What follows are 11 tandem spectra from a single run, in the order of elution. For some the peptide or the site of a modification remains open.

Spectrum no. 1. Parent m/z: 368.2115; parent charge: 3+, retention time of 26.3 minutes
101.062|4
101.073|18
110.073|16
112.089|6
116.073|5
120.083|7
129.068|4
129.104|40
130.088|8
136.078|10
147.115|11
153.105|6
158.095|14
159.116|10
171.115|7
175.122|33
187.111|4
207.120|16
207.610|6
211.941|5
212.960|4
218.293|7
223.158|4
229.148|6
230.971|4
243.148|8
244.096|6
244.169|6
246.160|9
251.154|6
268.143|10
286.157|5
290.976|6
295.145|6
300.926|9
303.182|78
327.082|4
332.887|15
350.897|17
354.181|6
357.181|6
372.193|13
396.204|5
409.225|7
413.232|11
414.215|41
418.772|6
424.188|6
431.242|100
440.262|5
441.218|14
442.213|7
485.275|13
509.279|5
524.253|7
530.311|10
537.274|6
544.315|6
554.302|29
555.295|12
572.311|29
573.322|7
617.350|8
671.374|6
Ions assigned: {"175.12": "y1+ +R", "246.16": "y2+ +A", "303.18": "y3+ +G", "431.24": "y4+ +Q", "530.31": "y5+ +V", "617.35": "y6+ +S", "243.15": "b2+ +KN", "372.19": "b3+ +E", "485.28": "b4+ +I", "572.31": "b5+ +S", "671.37": "b6+ +V", "158.10": "y1-NH3+", "286.16": "y3-NH3+", "413.23": "y4-H2O+", "414.22": "y4-NH3+", "207.61": "y4-NH3++", "354.18": "b3-H2O+", "554.30": "b5-H2O+", "544.32": "a5+", "129.07": "GA internal", "159.12": "SV-CO internal", "187.11": "SV internal", "244.10": "NE internal", "357.18": "NEI internal", "101.07": "immonium Q", "112.09": "immonium R-NH3"}
First choice: KNEISVQGAR as its M+1 isotope
Reliability: 99%
Share of listed intensity explained: 60%
Neutral mass: 1101.613 Da (M+1 peak)

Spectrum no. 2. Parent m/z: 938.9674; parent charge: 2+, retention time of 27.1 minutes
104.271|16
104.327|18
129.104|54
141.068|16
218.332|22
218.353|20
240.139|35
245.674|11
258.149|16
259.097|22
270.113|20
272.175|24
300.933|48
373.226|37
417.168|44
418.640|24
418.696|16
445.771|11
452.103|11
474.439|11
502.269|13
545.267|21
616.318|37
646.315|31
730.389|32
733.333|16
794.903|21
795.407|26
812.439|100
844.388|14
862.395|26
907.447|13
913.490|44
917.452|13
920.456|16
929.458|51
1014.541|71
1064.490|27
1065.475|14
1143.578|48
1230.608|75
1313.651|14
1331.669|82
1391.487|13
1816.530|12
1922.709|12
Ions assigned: {"272.18": "y2+ +PR", "373.23": "y3+ +T", "502.27": "y4+ +E", "616.32": "y5+ +N", "812.44": "y7+ +PV", "913.49": "y8+ +T", "1014.54": "y9+ +T", "1143.58": "y10+ +E", "1230.61": "y11+ +S", "1331.67": "y12+ +T", "730.39": "y13++ +K", "794.90": "y14++ +E", "417.17": "b4+", "545.27": "b5+ +K", "646.32": "b6+ +T", "733.33": "b7+ +S", "862.40": "b8+ +E", "1064.49": "b10+ +TT", "795.41": "y7-NH3+", "1313.65": "y12-H2O+", "141.07": "b2-H2O+", "270.11": "b3-H2O+", "844.39": "b8-H2O+", "929.46": "precursor-H2O++", "240.14": "EK-H2O internal", "258.15": "EK internal", "259.10": "EE internal"}
First choice: GTEEKTSETTPVNETPR as its M+1 isotope
Reliability: 99%
Share of listed intensity explained: 73%
Neutral mass: 1875.920 Da (M+1 peak)

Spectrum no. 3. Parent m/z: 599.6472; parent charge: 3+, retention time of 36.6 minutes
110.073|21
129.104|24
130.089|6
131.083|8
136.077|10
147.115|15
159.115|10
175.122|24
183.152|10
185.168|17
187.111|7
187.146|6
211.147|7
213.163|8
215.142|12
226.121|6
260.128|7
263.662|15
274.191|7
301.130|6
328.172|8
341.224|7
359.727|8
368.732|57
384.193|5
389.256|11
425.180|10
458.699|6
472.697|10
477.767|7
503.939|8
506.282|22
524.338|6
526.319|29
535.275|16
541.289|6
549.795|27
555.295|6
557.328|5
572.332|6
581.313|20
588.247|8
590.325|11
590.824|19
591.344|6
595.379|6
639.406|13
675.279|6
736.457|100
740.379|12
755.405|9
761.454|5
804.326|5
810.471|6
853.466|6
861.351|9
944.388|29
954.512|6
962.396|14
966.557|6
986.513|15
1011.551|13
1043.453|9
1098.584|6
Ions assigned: {"175.12": "y1+ +R", "389.26": "y3+ +TL", "526.32": "y4+ +H", "263.66": "y4++", "639.41": "y5+ +L", "736.46": "y6+ +P", "368.73": "y6++", "755.41": "y13++", "503.94": "y13+++", "425.18": "b3+ +[Carbamidomethyl]-TEH", "588.25": "b4+ +Y", "675.28": "b5+ +S", "804.33": "b6+ +E", "861.35": "b7+ +G", "962.40": "b8+ +T", "359.73": "y6-H2O++", "944.39": "b8-H2O+", "472.70": "b8-H2O++", "1043.45": "b9-H2O+", "131.08": "a1+", "260.13": "a2+", "183.15": "PL-CO internal", "187.15": "TL-CO internal", "211.15": "PL internal", "215.14": "TL internal", "110.07": "immonium H", "136.08": "immonium Y"}
First choice: [Carbamidomethyl]-TEHYSEGTVPLHTLR
Reliability: 55%
Next best: TE[Carbamidomethyl]HYSEGTVPLHTLR (10%); TEH[Carbamidomethyl]YSEGTVPLHTLR (5%)
The peaks do not settle the modification site.
Neutral mass: 1795.920 Da

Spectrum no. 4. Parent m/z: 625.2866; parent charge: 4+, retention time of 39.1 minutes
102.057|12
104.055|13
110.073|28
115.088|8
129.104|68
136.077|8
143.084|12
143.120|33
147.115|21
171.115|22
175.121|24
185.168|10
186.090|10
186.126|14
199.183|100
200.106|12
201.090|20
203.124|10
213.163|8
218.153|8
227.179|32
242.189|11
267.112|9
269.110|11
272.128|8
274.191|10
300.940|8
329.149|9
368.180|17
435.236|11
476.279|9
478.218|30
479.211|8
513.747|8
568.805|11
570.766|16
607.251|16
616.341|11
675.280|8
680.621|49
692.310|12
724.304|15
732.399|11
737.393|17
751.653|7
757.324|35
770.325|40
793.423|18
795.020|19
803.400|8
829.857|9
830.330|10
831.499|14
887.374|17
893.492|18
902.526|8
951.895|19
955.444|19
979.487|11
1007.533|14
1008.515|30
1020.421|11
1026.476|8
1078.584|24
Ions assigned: {"175.12": "y1+ +R", "478.22": "y4+ +GMD", "770.33": "y6+ +YE", "955.44": "y8+ +GK", "1026.48": "y9+ +A", "513.75": "y9++", "570.77": "y10++ +N", "692.31": "y12++ +NE", "829.86": "y15++ +GSM", "887.37": "y16++ +D", "951.90": "y17++ +E", "1020.42": "y18++ +H", "680.62": "y18+++", "724.30": "y19+++ +M", "757.32": "y20+++ +V", "795.02": "y21+++ +I", "227.18": "b2+ +II", "199.18": "a2+", "185.17": "IV-CO internal", "186.09": "NA internal", "186.13": "GK internal", "213.16": "IV internal", "267.11": "HE internal", "269.11": "MH internal", "368.18": "VMH internal", "102.06": "immonium E", "104.06": "immonium M", "110.07": "immonium H", "136.08": "immonium Y"}
First choice: IIVMHEDGSMNENAGKYEGMDR as its M+2 isotope
Reliability: 99%
Share of listed intensity explained: 54%
Neutral mass: 2497.117 Da (M+2 peak)

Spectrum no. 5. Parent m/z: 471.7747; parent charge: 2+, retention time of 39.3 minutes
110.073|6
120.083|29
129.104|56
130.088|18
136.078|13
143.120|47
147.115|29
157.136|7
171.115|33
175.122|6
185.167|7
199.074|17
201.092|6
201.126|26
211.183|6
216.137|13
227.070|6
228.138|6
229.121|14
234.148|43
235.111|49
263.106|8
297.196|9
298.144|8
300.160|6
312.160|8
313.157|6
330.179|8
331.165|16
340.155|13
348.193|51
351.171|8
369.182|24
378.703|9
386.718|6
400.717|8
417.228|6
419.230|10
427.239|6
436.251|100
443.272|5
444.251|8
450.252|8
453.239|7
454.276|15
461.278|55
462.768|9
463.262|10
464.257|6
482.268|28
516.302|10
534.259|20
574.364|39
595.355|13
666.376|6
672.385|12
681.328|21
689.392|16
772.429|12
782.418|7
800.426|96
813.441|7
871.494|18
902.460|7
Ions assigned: {"147.12": "y1+ +K", "234.15": "y2+ +S", "348.19": "y3+ +N", "461.28": "y4+ +I", "574.36": "y5+ +I", "689.39": "y6+ +D", "772.43": "y7+ +T[Dehydrated]", "386.72": "y7++", "871.49": "y8+ +V", "436.25": "y8++", "171.12": "b2+ +AV", "369.18": "b4+ +T[Dehydrated]D", "482.27": "b5+ +I", "595.36": "b6+ +I", "129.10": "y1-H2O+", "130.09": "y1-NH3+", "216.14": "y2-H2O+", "330.18": "y3-H2O+", "331.17": "y3-NH3+", "443.27": "y4-H2O+", "444.25": "y4-NH3+", "351.17": "b4-H2O+", "464.26": "b5-H2O+", "143.12": "a2+", "454.28": "a5+", "462.77": "precursor-H2O++", "463.26": "precursor-NH3++", "199.07": "T[Dehydrated]D internal", "201.13": "DI-CO internal", "228.14": "IN internal", "229.12": "DI internal", "298.14": "VT[Dehydrated]D internal", "312.16": "T[Dehydrated]DI internal"}
First choice: AVT[Dehydrated]DIINSK
Reliability: 85%
Share of listed intensity explained: 65%
Neutral mass: 941.535 Da

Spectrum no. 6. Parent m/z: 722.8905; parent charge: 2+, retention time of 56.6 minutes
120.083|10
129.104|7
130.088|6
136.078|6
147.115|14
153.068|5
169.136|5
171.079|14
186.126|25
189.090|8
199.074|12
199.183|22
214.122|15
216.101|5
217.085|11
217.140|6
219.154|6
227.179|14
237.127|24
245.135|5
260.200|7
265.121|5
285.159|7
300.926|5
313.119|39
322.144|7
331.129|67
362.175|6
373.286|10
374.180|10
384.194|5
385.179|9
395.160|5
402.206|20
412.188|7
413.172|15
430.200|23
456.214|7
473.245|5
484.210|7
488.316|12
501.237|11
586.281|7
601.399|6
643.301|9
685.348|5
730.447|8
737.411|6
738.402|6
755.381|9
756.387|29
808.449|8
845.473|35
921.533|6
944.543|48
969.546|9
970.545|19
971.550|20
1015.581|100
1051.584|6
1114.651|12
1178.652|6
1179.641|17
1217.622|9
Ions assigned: {"147.12": "y1+ +K", "260.20": "y2+ +I", "373.29": "y3+ +L", "488.32": "y4+ +D", "601.40": "y5+ +I", "730.45": "y6+ +E", "845.47": "y7+ +D", "944.54": "y8+ +V", "1015.58": "y9+ +A", "1114.65": "y10+ +V", "217.09": "b2+ +N[Deamidated]T", "331.13": "b3+ +N", "430.20": "b4+ +V", "501.24": "b5+ +A", "129.10": "y1-H2O+", "130.09": "y1-NH3+", "199.07": "b2-H2O+", "313.12": "b3-H2O+", "412.19": "b4-H2O+", "413.17": "b4-NH3+", "484.21": "b5-NH3+", "189.09": "a2+", "402.21": "a4+", "473.25": "a5+", "186.13": "NV-CO internal", "199.18": "LI-CO internal", "214.12": "NV internal", "216.10": "TN internal", "227.18": "LI internal", "285.16": "NVA internal"}
First choice: N[Deamidated]TNVAVDEIDLIK
Reliability: 65%
Next best: NTN[Deamidated]VAVDEIDLIK (30%)
The peaks do not settle the modification site.
Neutral mass: 1443.766 Da

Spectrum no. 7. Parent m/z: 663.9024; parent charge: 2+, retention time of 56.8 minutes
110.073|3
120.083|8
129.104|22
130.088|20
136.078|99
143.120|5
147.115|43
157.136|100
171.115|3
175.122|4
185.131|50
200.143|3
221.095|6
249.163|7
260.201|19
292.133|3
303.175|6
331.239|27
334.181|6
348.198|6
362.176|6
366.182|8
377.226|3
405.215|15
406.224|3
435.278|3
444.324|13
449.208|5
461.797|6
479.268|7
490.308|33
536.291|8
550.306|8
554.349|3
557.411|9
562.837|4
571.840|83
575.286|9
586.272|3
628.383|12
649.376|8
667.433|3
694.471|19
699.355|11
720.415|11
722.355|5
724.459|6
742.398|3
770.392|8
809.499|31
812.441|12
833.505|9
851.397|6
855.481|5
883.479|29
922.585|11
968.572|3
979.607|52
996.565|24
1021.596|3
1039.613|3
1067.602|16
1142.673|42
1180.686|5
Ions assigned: {"147.12": "y1+ +K", "260.20": "y2+ +L", "331.24": "y3+ +A", "444.32": "y4+ +I", "557.41": "y5+ +L", "694.47": "y6+ +H", "809.50": "y7+ +D", "922.59": "y8+ +I", "461.80": "y8++", "979.61": "y9+ +G", "490.31": "y9++", "1142.67": "y10+ +Y", "571.84": "y10++", "628.38": "y11++ +L", "185.13": "b2+ +AL", "348.20": "b3+ +Y", "405.22": "b4+ +G", "770.39": "b7+ +IDH", "883.48": "b8+ +L", "996.57": "b9+ +I", "1067.60": "b10+ +A", "1180.69": "b11+ +L", "129.10": "y1-H2O+", "130.09": "y1-NH3+", "562.84": "y10-H2O++", "157.14": "a2+", "377.23": "a4+", "742.40": "a7+", "855.48": "a8+", "968.57": "a9+", "1039.61": "a10+", "143.12": "GI-CO internal", "171.12": "GI internal", "221.10": "YG internal", "334.18": "LYG internal", "366.18": "IDH internal", "435.28": "HLIA internal", "449.21": "YGID internal", "479.27": "IDHL internal", "110.07": "immonium H", "136.08": "immonium Y"}
First choice: ALYGIDHLIALK
Reliability: 99%
Share of listed intensity explained: 86%
Neutral mass: 1325.790 Da

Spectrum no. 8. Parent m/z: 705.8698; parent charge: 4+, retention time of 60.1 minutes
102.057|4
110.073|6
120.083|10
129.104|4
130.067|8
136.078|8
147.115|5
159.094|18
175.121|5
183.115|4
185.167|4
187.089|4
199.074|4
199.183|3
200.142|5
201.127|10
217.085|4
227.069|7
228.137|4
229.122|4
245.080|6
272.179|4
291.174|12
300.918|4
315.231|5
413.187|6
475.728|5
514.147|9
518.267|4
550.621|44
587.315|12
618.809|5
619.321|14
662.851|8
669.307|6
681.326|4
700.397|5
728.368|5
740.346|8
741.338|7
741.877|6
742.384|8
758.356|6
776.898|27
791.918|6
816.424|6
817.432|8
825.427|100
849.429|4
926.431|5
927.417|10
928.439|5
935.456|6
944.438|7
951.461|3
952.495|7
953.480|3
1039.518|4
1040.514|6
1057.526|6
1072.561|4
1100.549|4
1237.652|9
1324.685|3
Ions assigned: {"175.12": "y1+ +R", "587.32": "y4+ +FHQ", "700.40": "y5+ +I", "1237.65": "y10+", "1324.69": "y11+ +S", "662.85": "y11++", "728.37": "y12++ +M", "776.90": "y13++ +P", "518.27": "y13+++", "825.43": "y14++ +P", "550.62": "y14+++", "229.12": "b2+ +EV", "758.36": "b7+", "944.44": "b8+ +W", "1057.53": "b9+ +L", "816.42": "y14-H2O++", "669.31": "b6-H2O+", "740.35": "b7-H2O+", "741.34": "b7-NH3+", "926.43": "b8-H2O+", "927.42": "b8-NH3+", "1039.52": "b9-H2O+", "102.06": "a1+", "201.13": "a2+", "110.07": "immonium H", "120.08": "immonium F", "159.09": "immonium W", "1040.51": "b9-H2O+ 13C"}
First choice: EVTGNWAWLIPPMSPTTTHIFHQR as its M+1 isotope
Reliability: 99%
Share of listed intensity explained: 63%
Neutral mass: 2819.450 Da (M+1 peak)

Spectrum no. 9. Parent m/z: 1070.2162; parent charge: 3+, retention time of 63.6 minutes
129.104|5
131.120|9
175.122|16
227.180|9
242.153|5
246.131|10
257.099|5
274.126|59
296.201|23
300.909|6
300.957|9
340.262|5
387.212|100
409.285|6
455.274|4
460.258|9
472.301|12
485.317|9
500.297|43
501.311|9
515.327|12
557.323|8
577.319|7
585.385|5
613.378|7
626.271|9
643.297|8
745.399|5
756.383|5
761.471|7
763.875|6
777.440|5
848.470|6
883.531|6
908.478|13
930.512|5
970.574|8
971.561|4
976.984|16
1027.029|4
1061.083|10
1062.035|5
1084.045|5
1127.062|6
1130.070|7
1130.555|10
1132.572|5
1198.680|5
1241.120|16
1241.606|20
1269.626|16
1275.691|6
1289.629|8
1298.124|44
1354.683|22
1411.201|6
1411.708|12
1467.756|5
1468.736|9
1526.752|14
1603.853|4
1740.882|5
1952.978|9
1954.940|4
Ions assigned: {"175.12": "y1+ +R", "460.26": "y4+ +GID", "745.40": "y6+ +WV", "908.48": "y7+ +Y", "1526.75": "y12+", "763.88": "y12++", "1740.88": "y14+ +LT", "1952.98": "y16+ +PD", "976.98": "y16++", "1127.06": "y19++ +SNV", "1241.12": "y21++ +PM", "1269.63": "y22++ +G", "1298.12": "y23++ +G", "1354.68": "y24++ +L", "1411.20": "y25++ +L", "274.13": "b2+ +IC[Carbamidomethyl]", "387.21": "b3+ +L", "500.30": "b4+ +L", "613.38": "b5+ +L", "1467.76": "b14+", "1289.63": "y23-NH3++", "1027.03": "b19-NH3++", "246.13": "a2+", "472.30": "a4+", "585.39": "a5+", "227.18": "LL internal", "340.26": "LLL internal", "1411.71": "y25++ 13C"}
First choice: IC[Carbamidomethyl]LLLGGPMSNVPDLTPYKDDYWVGIDR as its M+1 isotope
Reliability: 90%
Share of listed intensity explained: 64%
Neutral mass: 3207.627 Da (M+1 peak)

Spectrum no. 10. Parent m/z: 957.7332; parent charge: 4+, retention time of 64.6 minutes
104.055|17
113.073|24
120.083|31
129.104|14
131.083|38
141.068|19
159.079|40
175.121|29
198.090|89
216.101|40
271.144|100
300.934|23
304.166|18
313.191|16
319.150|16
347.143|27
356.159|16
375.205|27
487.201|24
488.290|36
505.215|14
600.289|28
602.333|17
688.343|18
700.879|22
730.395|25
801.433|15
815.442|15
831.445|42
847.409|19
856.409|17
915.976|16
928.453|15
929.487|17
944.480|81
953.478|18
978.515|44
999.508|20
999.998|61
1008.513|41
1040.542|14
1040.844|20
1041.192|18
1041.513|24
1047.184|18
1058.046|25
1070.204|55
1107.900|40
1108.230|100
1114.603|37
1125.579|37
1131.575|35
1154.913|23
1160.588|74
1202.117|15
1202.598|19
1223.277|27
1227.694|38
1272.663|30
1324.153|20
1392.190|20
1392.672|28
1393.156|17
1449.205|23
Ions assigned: {"175.12": "y1+ +R", "304.17": "y2+ +E", "488.29": "y4+ +AL", "602.33": "y5+ +N", "730.40": "y6+ +Q", "831.45": "y7+ +T", "978.52": "y8+ +F", "1125.58": "y9+ +F", "1272.66": "y10+ +F", "700.88": "y11++ +K", "915.98": "y15++", "944.48": "y16++ +G", "1008.51": "y17++ +Q", "1058.05": "y18++ +V", "928.45": "y24+++", "1070.20": "y28+++", "1107.90": "y29+++ +L", "1131.58": "y30+++ +A", "1160.59": "y31+++ +S", "1223.28": "y33+++ +GM", "159.08": "b2+ +GT", "216.10": "b3+ +G", "347.14": "b4+ +M", "505.22": "b6+ +SA", "856.41": "b17++", "999.51": "y17-H2O++", "1000.00": "y17-NH3++", "141.07": "b2-H2O+", "198.09": "b3-H2O+", "487.20": "b6-H2O+", "600.29": "b7-H2O+", "847.41": "b17-H2O++", "131.08": "a2+", "319.15": "a4+", "313.19": "LAQ internal", "104.06": "immonium M", "120.08": "immonium F", "1108.23": "y29+++ 13C"}
First choice: GTGMSALAQILHDEGETVQGSDIDKFFFTQNALER as its M+2 isotope
Reliability: 98%
Share of listed intensity explained: 68%
Neutral mass: 3826.904 Da (M+2 peak)

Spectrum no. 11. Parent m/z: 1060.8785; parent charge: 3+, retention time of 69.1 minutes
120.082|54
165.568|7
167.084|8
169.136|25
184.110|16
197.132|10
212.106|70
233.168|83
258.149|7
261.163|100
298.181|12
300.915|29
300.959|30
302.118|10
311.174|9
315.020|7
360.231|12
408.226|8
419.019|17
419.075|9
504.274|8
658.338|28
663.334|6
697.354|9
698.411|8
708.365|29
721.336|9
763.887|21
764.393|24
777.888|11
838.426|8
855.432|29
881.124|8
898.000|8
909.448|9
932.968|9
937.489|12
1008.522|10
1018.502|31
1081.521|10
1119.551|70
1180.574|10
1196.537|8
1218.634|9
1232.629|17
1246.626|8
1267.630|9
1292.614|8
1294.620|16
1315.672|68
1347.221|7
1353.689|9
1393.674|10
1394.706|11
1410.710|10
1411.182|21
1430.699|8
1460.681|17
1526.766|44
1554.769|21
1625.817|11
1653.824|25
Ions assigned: {"504.27": "y4+", "708.37": "y6+ +GF", "855.43": "y7+ +F", "1018.50": "y8+ +Y", "1119.55": "y9+ +T", "1218.63": "y10+ +V", "1315.67": "y11+ +P", "658.34": "y11++", "1526.77": "y13+ +PN", "763.89": "y13++", "1625.82": "y14+ +V", "1267.63": "y22++", "1353.69": "y24++ +GD", "1410.71": "y25++ +N", "261.16": "b2+ +LF", "360.23": "b3+ +V", "1554.77": "b14+", "777.89": "b14++", "1653.82": "b15+ +V", "932.97": "b17++ +PN", "258.15": "y2-H2O+", "233.17": "a2+", "169.14": "VP-CO internal", "184.11": "PN-CO internal", "197.13": "VP internal", "212.11": "PN internal", "298.18": "PVT internal", "311.17": "VPN internal", "408.23": "VPNP internal", "120.08": "immonium F", "764.39": "y13++ 13C"}
First choice: LFVNGDAPIFHDLDVPNPVTYFGFDIEK as its M+1 isotope
Reliability: 90%
Share of listed intensity explained: 71%
Neutral mass: 3179.614 Da (M+1 peak)

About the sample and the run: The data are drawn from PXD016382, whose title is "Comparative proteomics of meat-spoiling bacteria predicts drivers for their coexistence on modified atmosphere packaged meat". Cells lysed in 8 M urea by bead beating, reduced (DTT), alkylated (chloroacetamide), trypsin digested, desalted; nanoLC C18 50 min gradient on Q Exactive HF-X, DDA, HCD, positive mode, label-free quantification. The peptides come from proteins digested with trypsin. Instrument: Q Exactive HF-X, HCD.